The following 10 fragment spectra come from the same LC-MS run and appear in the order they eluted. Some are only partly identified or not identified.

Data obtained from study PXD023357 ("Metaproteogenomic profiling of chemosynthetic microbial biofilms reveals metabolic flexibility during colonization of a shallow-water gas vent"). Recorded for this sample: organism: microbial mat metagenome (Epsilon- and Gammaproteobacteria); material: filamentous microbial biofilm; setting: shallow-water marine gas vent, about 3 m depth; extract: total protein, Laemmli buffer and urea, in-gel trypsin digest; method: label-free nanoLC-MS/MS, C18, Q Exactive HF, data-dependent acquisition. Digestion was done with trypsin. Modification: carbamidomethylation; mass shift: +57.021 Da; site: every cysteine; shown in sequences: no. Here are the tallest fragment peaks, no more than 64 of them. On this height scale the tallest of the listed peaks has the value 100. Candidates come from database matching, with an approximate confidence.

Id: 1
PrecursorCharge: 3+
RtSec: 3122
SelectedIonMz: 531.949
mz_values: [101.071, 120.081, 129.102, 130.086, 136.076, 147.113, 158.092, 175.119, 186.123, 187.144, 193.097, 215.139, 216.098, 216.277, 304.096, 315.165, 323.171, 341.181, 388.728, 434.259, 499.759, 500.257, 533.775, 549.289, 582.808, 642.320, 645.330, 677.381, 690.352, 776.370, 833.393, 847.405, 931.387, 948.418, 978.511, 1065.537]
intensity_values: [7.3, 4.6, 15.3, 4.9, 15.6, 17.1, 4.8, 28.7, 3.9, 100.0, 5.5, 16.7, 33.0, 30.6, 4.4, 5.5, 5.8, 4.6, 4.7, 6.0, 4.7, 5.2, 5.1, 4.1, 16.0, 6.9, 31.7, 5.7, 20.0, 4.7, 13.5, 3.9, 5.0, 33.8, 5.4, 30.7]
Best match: unassigned

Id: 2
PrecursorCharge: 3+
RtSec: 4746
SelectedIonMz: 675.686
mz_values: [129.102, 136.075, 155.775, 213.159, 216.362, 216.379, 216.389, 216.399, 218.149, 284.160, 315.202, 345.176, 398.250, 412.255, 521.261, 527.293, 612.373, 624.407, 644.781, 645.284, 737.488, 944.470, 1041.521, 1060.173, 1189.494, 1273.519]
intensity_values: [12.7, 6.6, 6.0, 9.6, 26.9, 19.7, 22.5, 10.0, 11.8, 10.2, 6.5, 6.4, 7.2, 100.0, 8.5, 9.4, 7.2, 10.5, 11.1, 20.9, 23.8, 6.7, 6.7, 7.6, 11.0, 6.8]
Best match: unidentified

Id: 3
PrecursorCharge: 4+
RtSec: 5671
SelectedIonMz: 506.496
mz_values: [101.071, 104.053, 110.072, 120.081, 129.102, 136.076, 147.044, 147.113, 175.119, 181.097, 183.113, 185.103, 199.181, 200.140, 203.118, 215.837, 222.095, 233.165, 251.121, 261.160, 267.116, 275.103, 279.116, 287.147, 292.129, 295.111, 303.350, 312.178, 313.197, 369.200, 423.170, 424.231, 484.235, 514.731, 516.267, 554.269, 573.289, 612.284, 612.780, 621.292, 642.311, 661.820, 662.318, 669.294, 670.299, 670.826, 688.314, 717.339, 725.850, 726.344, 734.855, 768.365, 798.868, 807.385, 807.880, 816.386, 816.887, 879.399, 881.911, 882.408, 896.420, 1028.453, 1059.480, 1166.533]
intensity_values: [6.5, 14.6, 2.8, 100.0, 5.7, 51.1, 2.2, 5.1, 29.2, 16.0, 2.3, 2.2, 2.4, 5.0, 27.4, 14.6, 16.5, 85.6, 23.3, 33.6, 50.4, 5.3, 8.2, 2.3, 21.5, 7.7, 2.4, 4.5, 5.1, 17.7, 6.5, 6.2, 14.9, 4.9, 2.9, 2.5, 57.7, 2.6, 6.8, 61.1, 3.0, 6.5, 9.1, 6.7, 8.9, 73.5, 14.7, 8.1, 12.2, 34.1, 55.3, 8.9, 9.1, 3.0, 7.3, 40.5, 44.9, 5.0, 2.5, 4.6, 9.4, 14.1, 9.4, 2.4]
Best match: LFMYQVGRPNEN[Deamidated]GFGHR
Confidence in the match: 99%
Modified residues: deamidation on N12
Theoretical neutral mass: 2021.9530 Da
Backbone bonds with an ion: 12 of 16
Marked peaks: 101.07 = imm Q; 104.05 = imm M; 110.07 = imm H; 120.08 = imm F; 136.08 = imm Y; 175.12 = y1; 185.10 = y3^2; 233.17 = a2; 251.12 = FM-CO internal; 261.16 = b2; 267.12 = MY-CO internal; 279.12 = FM internal; 287.15 = y5^2; 292.13 = YQ internal; 295.11 = MY internal; 312.18 = y2; 313.20 = VGR internal; 369.20 = y3; 423.17 = MYQ internal; 514.73 = y9^2; 516.27 = y4; 573.29 = y5; 612.28 = y11-H2O^2; 612.78 = y11-NH3^2; 621.29 = y11^2; 661.82 = y12-H2O^2; 662.32 = y12-NH3^2; 670.83 = y12^2; 688.31 = y6; 726.34 = y13-NH3^2; 734.86 = y13^2; 807.39 = y14-H2O^2; 807.88 = y14-NH3^2; 816.39 = y14^2; 816.89 = y14^2 M+1; 881.91 = y15^2; 882.41 = y15^2 M+1; 1028.45 = y9

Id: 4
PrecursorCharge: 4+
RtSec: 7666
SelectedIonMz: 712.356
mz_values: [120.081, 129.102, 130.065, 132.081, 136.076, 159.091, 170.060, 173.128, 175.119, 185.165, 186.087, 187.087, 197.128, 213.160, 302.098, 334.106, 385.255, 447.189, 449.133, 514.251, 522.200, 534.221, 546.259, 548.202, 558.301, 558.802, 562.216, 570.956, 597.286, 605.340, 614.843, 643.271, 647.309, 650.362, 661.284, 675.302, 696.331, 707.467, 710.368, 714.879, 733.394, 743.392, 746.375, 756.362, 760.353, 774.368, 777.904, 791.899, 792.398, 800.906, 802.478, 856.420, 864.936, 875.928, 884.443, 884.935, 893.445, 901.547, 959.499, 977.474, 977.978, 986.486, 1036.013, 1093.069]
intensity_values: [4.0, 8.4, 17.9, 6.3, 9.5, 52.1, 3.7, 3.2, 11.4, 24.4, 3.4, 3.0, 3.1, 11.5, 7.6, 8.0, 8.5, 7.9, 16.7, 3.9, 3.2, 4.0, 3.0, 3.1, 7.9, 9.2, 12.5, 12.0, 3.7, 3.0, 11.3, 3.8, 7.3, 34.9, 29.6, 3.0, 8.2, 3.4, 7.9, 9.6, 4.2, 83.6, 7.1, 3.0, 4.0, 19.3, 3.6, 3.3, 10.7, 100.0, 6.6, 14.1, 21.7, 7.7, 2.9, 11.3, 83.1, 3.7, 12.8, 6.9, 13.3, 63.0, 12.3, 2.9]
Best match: VLDDAM[Oxidation]IVWGQN[Deamidated]GEALRPEQGYPIR picked at isotope +2
Confidence in the match: 90%
Modified residues: oxidation on M6 and deamidation on N12
Theoretical neutral mass: 2843.3912 Da
Backbone bonds with an ion: 18 of 24
Marked peaks: 136.08 = imm Y; 159.09 = imm W; 175.12 = y1; 185.17 = a2; 186.09 = GQ internal; 213.16 = b2; 302.10 = DDA internal; 334.11 = DAM[Oxidation] internal; 385.26 = y3; 447.19 = DAM[Oxidation]I internal; 449.13 = DDAM[Oxidation] internal; 514.25 = b5; 558.30 = y9^2; 558.80 = y9^2 M+1; 597.29 = b6-CH4SO; 605.34 = y5; 614.84 = y10^2; 643.27 = b6-H2O; 650.36 = y11^2; 661.28 = b6; 710.37 = b7-CH4SO; 714.88 = y12^2; 733.39 = y6; 743.39 = y13^2; 746.38 = a7; 756.36 = b7-H2O; 774.37 = b7; 791.90 = y14-H2O^2; 792.40 = y14-NH3^2; 800.91 = y14^2; 856.42 = y15-NH3^2; 864.94 = y15^2; 884.44 = y16-H2O^2; 884.94 = y16-NH3^2; 893.45 = y16^2; 959.50 = y8; 977.47 = y17-H2O^2; 977.98 = y17-NH3^2; 986.49 = y17^2; 1036.01 = y18^2

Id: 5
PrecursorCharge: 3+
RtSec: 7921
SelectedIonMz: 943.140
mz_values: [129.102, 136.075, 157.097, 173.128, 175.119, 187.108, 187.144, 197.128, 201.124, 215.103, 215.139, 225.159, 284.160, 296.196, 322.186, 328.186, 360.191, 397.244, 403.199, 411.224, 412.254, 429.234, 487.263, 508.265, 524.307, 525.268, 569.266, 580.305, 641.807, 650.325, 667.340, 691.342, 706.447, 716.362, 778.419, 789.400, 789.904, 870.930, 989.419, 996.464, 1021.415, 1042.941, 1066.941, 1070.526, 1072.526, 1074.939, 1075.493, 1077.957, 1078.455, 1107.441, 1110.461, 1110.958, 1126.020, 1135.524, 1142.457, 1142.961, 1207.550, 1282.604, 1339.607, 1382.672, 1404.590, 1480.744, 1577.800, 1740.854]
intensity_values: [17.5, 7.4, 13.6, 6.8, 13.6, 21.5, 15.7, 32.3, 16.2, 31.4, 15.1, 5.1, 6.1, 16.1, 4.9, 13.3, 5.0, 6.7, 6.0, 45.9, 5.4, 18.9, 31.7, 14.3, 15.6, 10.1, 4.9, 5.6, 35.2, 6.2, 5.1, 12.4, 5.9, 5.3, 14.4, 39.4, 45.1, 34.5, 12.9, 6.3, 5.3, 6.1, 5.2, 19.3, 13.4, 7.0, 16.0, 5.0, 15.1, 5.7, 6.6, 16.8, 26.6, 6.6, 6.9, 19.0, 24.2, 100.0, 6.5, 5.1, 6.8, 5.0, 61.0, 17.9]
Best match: GVLN[Deamidated]GTAAAMTVYPVVPDYEKYPGTGR
Confidence in the match: 90%
Modified residues: deamidation on N4
Theoretical neutral mass: 2826.3898 Da
Backbone bonds with an ion: 11 of 26
Marked peaks: 129.10 = a2; 136.08 = imm Y; 157.10 = b2; 173.13 = TV-CO internal; 175.12 = y1; 197.13 = PV internal; 201.12 = TV internal; 296.20 = PVV internal; 328.19 = VLN[Deamidated] internal; 360.19 = VYP internal; 403.20 = AMTV internal; 411.22 = VVPD internal; 487.26 = y5; 525.27 = b6-H2O; 641.81 = y11^2; 650.33 = y6; 667.34 = b8-H2O; 691.34 = y12^2; 778.42 = y7; 789.40 = y14^2; 789.90 = y14^2 M+1; 870.93 = y15^2; 1070.53 = y9; 1282.60 = y11; 1480.74 = y13; 1577.80 = y14; 1740.85 = y15

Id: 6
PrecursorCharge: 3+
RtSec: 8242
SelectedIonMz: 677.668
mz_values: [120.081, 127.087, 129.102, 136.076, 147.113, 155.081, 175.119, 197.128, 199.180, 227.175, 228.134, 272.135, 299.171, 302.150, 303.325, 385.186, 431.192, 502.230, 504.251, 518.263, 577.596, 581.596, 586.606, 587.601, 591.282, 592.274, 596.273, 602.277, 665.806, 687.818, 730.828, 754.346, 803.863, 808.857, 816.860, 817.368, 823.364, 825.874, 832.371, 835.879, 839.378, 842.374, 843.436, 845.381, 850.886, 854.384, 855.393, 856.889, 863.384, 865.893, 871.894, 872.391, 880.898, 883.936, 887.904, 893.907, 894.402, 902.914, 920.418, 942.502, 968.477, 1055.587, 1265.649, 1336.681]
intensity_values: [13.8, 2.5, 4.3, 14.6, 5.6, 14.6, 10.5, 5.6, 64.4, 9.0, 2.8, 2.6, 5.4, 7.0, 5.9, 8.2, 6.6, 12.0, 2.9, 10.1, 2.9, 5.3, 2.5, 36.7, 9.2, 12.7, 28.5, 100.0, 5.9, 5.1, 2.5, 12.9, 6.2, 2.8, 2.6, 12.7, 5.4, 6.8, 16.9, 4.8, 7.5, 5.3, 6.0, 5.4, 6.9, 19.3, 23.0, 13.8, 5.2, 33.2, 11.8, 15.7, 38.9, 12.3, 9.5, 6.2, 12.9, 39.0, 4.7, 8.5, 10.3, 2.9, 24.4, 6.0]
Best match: LIPGFEAPSILTYSSQNR + a calcium ion in place of two protons (+37.947 Da) (site open)
Confidence in the match: 90%
Marked peaks: 120.08 = imm F; 136.08 = imm Y; 175.12 = y1; 199.18 = a2; 227.18 = b2; 272.14 = y2-NH3; 302.15 = PGF internal; 504.25 = y4; 591.28 = y5; 602.28 = y16^3; 754.35 = y6; 816.86 = y14-H2O^2; 817.37 = y14-NH3^2; 825.87 = y14^2; 845.38 = b8-H2O; 854.38 = y15^2; 855.39 = y7; 893.91 = y16-H2O^2; 894.40 = y16-NH3^2; 902.91 = y16^2; 968.48 = y8; 1265.65 = y11; 1336.68 = y12

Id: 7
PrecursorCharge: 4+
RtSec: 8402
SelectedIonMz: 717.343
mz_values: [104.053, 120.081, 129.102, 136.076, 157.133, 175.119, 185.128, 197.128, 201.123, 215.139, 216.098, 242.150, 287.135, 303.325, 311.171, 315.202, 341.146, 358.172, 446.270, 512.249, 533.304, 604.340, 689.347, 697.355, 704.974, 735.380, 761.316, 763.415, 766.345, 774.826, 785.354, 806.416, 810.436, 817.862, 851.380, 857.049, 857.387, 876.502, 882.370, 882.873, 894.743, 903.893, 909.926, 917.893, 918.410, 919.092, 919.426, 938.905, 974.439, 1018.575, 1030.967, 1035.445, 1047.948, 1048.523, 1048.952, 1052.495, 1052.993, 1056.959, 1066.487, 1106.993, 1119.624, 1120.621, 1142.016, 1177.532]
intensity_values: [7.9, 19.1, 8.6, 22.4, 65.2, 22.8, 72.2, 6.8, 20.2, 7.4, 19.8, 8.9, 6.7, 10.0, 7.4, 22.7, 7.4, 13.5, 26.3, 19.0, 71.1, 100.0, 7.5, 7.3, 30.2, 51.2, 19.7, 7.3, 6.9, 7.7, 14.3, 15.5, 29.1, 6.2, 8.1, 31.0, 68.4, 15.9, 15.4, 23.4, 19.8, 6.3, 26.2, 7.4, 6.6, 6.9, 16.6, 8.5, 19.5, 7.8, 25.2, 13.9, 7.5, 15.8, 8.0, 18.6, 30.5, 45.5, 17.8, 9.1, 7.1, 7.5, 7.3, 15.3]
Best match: LAISQAAVPFIYGNYGDQNAMASGITR and a calcium ion in place of two protons (+37.947 Da), position not fixed by the fragments
Confidence in the match: 35%
Other contenders: LAISQAAVPFIYGNYGDQNAMASGLTR + a calcium ion in place of two protons (+37.947 Da) (site open) (5%)
The I/L forms fit the peaks equally well.
Marked peaks (best match): 104.05 = imm M; 120.08 = imm F; 136.08 = imm Y; 157.13 = a2; 175.12 = y1; 185.13 = b2; 197.13 = VP internal; 201.12 = IS internal; 215.14 = IT internal; 216.10 = SQ internal; 242.15 = AAV internal; 287.14 = SQA internal; 358.17 = SQAA internal; 446.27 = y4; 533.30 = y5; 604.34 = y6; 735.38 = y7; 806.42 = y8; 1047.95 = y19-H2O^2; 1048.52 = y10; 1056.96 = y19^2; 1142.02 = y21^2; 1177.53 = y22^2

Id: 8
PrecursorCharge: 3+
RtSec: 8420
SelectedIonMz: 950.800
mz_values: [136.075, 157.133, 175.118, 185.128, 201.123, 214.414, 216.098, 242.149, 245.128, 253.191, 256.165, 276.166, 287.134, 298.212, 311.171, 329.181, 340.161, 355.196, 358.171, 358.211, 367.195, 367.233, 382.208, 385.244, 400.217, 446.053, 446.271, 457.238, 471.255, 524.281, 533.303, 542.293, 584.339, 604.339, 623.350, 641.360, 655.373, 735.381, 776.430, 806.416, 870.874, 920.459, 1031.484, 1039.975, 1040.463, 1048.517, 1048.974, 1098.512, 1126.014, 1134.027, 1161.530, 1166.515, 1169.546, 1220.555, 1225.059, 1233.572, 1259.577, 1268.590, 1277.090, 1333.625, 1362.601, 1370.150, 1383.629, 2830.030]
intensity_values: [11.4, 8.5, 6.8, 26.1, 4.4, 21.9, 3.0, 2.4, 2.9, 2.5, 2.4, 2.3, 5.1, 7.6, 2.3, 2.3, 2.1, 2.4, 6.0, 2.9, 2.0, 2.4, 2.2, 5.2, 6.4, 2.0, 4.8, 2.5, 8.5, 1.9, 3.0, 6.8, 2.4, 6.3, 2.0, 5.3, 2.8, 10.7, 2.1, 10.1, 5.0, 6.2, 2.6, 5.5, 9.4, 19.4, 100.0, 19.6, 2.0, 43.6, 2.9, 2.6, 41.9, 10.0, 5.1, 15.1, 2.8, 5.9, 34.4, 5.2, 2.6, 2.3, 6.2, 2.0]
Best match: unidentified

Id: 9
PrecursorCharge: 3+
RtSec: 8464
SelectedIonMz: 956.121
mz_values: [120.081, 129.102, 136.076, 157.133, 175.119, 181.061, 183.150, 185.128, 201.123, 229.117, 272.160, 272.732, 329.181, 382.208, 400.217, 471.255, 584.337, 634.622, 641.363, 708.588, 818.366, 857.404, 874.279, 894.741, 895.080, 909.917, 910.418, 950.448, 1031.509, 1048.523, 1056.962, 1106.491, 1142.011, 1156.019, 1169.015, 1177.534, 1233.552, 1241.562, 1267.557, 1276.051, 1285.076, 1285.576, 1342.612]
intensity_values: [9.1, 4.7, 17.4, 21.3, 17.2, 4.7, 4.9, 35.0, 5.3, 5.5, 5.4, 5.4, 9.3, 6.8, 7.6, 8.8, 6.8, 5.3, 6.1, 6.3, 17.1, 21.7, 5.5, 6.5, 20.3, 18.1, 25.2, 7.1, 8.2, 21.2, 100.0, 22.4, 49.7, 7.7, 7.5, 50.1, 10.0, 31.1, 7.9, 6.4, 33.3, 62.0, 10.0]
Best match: LAISQAAVPFIYGNYGDQNAMASGITR + a calcium ion in place of two protons (+37.947 Da) (site open)
Confidence in the match: 35%
Other contenders: LAISQAAVPFIYGNYGDQNAMASGLTR and a calcium ion in place of two protons (+37.947 Da), position not fixed by the fragments (5%)
The I/L forms fit the peaks equally well.
Marked peaks (best match): 120.08 = imm F; 136.08 = imm Y; 157.13 = a2; 175.12 = y1; 185.13 = b2; 201.12 = IS internal; 272.16 = AIS internal; 329.18 = ISQ internal; 400.22 = AISQ internal; 584.34 = b6; 950.45 = prec-NH3^3; 1048.52 = y10; 1056.96 = y19^2; 1106.49 = y20^2; 1142.01 = y21^2; 1169.02 = y22-NH3^2; 1177.53 = y22^2; 1241.56 = y23^2; 1285.08 = y24^2; 1285.58 = y24^2 M+1

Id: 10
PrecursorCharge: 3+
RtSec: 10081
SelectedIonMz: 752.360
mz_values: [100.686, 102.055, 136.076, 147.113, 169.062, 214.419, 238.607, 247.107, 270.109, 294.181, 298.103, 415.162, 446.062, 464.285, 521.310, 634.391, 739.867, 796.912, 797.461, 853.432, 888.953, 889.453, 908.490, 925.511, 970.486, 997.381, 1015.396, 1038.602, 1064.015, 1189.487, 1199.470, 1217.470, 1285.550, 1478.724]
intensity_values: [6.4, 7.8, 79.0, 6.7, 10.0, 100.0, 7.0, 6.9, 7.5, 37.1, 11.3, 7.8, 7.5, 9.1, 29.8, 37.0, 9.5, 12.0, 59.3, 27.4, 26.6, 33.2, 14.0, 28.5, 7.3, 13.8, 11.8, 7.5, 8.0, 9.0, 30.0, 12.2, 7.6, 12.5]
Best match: EGEYANLSEMALQYLGGIFK with a sodium ion in place of a proton (+21.982 Da) (unlocalised)
Confidence in the match: 90%
Marked peaks: 102.06 = a1; 136.08 = imm Y; 147.11 = y1; 169.06 = b2-H2O; 294.18 = y2; 298.10 = b3-H2O; 464.29 = y4; 521.31 = y5; 634.39 = y6; 739.87 = y13^2; 797.46 = y7; 853.43 = y15^2; 888.95 = y16^2; 889.45 = y16^2 M+1; 908.49 = y8-NH3; 925.51 = y8; 970.49 = y17^2; 997.38 = b9-H2O; 1015.40 = b9; 1038.60 = y9; 1199.47 = b11-H2O; 1217.47 = b11; 1478.72 = y13